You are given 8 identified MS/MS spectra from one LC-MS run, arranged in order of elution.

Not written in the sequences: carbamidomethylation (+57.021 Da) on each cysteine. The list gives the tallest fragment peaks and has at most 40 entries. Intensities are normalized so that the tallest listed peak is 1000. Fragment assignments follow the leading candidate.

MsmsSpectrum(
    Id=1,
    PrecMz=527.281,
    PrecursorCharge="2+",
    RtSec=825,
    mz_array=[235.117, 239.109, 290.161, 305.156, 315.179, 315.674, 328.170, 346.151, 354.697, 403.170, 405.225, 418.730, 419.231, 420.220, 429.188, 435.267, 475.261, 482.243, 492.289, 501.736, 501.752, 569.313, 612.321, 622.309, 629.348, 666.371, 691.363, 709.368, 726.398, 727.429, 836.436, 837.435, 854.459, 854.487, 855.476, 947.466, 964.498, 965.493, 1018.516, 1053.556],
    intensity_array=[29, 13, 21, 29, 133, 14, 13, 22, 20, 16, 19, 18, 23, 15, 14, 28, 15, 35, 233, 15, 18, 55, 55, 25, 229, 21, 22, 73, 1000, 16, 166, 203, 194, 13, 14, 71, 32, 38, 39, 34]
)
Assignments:
- 435.267: y3 +LFR
- 492.289: y4 +G
- 629.348: y5 +H
- 315.179: y5^2
- 726.398: y6 +P
- 854.459: y7 +Q
- 305.156: y2-NH3
- 475.261: y4-NH3
- 612.321: y5-NH3
- 709.368: y6-NH3
- 837.435: y7-NH3
- 965.493: y8-NH3
- 1053.556: precursor
- 235.117: int. PH
- 405.225: int. PHGL
Sequences that fit:
1. AQQPHGLFR, 0.99
Order not fixed by the main ion series: A1-Q2, L7-R9

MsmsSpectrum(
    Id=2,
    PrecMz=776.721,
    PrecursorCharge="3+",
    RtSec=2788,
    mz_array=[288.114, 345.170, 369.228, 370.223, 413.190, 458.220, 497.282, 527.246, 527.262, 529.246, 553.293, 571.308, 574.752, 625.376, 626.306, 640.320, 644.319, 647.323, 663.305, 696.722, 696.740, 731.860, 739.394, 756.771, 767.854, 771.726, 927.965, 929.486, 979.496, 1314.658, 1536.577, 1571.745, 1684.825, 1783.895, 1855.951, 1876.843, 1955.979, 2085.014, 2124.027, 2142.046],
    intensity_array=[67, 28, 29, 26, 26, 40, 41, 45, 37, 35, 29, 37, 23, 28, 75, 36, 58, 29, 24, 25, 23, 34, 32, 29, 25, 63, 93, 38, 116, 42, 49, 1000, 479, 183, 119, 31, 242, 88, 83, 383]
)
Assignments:
- 497.282: y4
- 625.376: y5 +K
- 1314.658: y12
- 1571.745: y14 +PC
- 1684.825: y15 +L
- 1783.895: y16 +V
- 927.965: y17^2 +A
- 1955.979: y18 +T
- 2085.014: y19 +E
- 2142.046: y20 +G
- 644.319: b7
- 2124.027: y20-H2O
- 527.246: b6-H2O
- 626.306: b7-H2O
- 739.394: b8-H2O
- 529.246: int. PCTVA
Sequences that fit:
1. SVGETAVLPCTVADSTDKQPPR, 0.99
Protein match: Ig-like domain-containing protein (A0A8C9YHN9); Order not fixed by the main ion series: S1-V2, P9-C10, T11-D17, Q19-R22

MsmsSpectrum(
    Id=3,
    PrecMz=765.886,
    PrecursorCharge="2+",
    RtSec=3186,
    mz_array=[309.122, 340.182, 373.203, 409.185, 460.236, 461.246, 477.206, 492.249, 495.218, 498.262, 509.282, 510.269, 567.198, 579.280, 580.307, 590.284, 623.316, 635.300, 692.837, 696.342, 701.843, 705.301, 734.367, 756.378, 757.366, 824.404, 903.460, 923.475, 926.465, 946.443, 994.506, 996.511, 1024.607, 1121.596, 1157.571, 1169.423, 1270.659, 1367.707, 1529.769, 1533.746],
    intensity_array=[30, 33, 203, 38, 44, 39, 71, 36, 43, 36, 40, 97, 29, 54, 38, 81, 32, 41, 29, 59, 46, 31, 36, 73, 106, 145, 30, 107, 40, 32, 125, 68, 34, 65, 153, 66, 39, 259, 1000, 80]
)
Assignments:
- 373.203: y3 +PEK
- 510.269: y4 +H
- 696.342: y5 +W
- 824.404: y6 +Q
- 923.475: y7 +V
- 994.506: y8 +A
- 1157.571: y9 +Y
- 579.280: y9^2
- 1270.659: y10 +L
- 1367.707: y11 +P
- 692.837: b11^2
- 492.249: y4-H2O
- 757.366: precursor-NH3^2
Sequences that fit:
1. YPLYAVQWHPEK, 0.99
Protein match: folate gamma-glutamyl hydrolase (zgc:171566, A0A8C9XKR7); Order not fixed by the main ion series: P10-E11

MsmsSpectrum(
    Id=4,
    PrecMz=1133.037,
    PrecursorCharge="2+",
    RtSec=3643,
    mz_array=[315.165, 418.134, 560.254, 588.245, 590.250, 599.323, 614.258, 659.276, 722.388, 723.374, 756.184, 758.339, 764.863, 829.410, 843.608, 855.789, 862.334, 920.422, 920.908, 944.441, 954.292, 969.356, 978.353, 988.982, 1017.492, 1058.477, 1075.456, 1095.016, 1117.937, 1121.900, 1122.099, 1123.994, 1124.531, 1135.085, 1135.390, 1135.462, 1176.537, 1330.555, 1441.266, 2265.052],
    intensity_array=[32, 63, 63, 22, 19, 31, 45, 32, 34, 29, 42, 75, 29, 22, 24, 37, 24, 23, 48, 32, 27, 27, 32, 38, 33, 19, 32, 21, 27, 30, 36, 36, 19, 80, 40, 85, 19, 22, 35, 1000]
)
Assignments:
- 722.388: y7
- 988.982: y20^2
- 1017.492: y21^2 +G
- 418.134: b4
- 588.245: b6 +VA
- 659.276: b7 +A
- 758.339: b8 +V
- 315.165: y3-NH3
- 1124.531: precursor-NH3^2
- 2265.052: precursor
Sequences that fit:
1. CAGEVAAVANNGICGVGVAYNAK, 0.90
Order not fixed by the main ion series: C1-A2, V5-A6, A9-V16, G17-K23

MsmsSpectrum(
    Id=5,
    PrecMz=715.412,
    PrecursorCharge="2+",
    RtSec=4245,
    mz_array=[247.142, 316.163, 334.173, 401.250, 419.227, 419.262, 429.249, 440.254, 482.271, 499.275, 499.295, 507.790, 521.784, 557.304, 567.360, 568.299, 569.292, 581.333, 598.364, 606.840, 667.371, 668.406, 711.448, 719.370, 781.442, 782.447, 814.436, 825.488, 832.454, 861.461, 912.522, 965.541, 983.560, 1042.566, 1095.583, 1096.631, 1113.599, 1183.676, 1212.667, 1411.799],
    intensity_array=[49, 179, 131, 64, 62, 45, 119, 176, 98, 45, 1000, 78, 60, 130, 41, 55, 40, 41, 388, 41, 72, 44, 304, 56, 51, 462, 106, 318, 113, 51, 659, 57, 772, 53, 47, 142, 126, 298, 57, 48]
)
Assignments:
- 499.295: y4
- 598.364: y5 +V
- 711.448: y6 +L
- 825.488: y7 +N
- 912.522: y8 +S
- 983.560: y9 +A
- 1096.631: y10 +I
- 1183.676: y11 +S
- 247.142: b2 +VF
- 334.173: b3 +S
- 719.370: b7
- 832.454: b8 +L
- 482.271: y4-NH3
- 581.333: y5-NH3
- 965.541: y9-H2O
- 316.163: b3-H2O
- 429.249: b4-H2O
- 814.436: b8-H2O
- 419.227: int. FSIA
Sequences that fit:
1. VFSIASNLVPVQR, 0.99
Protein match: Complement C3-like (LOC116042833, A0A8C9X3F2); Order not fixed by the main ion series: V1-F2, P10-R13

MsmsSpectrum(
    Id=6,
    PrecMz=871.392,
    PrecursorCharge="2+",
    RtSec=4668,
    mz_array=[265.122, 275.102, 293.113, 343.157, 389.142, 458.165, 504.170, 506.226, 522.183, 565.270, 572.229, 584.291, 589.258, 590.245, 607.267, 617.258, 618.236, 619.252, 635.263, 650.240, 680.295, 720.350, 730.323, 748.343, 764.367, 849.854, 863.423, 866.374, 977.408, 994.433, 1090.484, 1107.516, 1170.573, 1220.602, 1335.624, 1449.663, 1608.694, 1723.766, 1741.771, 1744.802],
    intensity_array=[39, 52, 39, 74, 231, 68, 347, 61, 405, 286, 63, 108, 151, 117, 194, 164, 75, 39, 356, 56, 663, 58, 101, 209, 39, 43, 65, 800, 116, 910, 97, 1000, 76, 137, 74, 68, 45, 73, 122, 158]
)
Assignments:
- 565.270: y4
- 680.295: y5 +D
- 866.374: y6 +W
- 994.433: y7 +Q
- 1107.516: y8 +L
- 1220.602: y9 +I
- 1335.624: y10 +D
- 1449.663: y11 +N
- 293.113: b2 +EY
- 522.183: b4 +ND
- 635.263: b5 +I
- 748.343: b6 +L
- 977.408: y7-NH3
- 1090.484: y8-NH3
- 275.102: b2-H2O
- 389.142: b3-H2O
- 504.170: b4-H2O
- 617.258: b5-H2O
- 618.236: b5-NH3
- 607.267: a5
- 720.350: a6
- 1741.771: precursor
- 343.157: int. NDI
Sequences that fit:
1. EYNDILQWDFNER, 0.99
Protein match: Hexosyltransferase (LOC116055449, A0A8C9X021); Order not fixed by the main ion series: E1-Y2, F10-R13

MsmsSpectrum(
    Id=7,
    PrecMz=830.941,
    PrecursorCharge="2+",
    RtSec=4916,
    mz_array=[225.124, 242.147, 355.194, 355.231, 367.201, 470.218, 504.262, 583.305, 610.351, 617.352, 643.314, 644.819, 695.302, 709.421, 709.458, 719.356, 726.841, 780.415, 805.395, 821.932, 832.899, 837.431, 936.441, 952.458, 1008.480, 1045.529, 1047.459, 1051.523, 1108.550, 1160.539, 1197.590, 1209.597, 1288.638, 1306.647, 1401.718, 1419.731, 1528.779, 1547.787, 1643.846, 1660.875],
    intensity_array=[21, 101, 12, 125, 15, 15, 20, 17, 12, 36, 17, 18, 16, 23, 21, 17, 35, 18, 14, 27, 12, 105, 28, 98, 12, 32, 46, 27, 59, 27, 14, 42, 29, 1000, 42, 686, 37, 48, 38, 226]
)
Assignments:
- 504.262: y4
- 617.352: y5 +L
- 780.415: y6 +Y
- 837.431: y7 +G
- 952.458: y8 +D
- 1051.523: y9 +V
- 1108.550: y10 +G
- 1209.597: y11 +T
- 1306.647: y12 +P
- 1419.731: y13 +L
- 1547.787: y14 +Q
- 242.147: b2 +IQ
- 355.231: b3 +L
- 610.351: b6 +PTG
- 709.421: b7 +V
- 1288.638: y12-H2O
- 644.819: y12-H2O^2
- 1401.718: y13-H2O
- 225.124: b2-NH3
- 821.932: precursor-H2O^2
- 1660.875: precursor
- 355.194: int. PTGV
Sequences that fit:
1. IQLPTGVDGYLEDLK, 0.99
Protein match: Complement component 5 (c5, A0A8C9XJE4); Order not fixed by the main ion series: E12-K15

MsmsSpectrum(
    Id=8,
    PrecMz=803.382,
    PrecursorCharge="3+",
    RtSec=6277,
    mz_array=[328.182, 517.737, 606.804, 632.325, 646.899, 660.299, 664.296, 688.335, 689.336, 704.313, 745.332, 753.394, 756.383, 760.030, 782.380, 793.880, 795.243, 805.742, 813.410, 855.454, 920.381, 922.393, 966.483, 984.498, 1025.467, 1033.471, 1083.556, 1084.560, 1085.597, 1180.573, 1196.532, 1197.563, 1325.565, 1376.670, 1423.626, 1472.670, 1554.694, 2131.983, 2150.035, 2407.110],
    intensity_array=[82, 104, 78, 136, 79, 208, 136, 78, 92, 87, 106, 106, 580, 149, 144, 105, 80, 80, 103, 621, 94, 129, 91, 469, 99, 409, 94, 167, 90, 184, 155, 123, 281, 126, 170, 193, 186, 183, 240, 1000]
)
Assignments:
- 756.383: y6
- 855.454: y7 +V
- 984.498: y8 +E
- 1083.556: y9 +V
- 606.804: y10^2 +E
- 688.335: y11^2 +Y
- 1025.467: y17^2
- 660.299: b6
- 920.381: b8 +ME
- 1033.471: b9 +I
- 1196.532: b10 +Y
- 1325.565: b11 +E
- 966.483: y8-H2O
- 2131.983: y18-NH3
- 704.313: b12-NH3^2
- 328.182: int. VEV
Sequences that fit:
1. MKVEGDMEIYEVEVEELHTK, 0.90
Protein match: Zona pellucida sperm-binding protein 4-like (LOC116065541, A0A8D0A457); Order not fixed by the main ion series: M1-V3, E4-D6, M7-E8, E15-K20

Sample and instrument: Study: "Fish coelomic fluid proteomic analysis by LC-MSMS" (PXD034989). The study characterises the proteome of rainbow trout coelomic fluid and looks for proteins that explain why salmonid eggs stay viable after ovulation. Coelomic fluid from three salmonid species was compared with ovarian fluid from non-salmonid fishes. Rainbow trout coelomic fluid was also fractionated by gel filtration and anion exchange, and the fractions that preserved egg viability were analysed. The protein sample was treated with trypsin for digestion. Spectra were acquired on timsTOF Pro.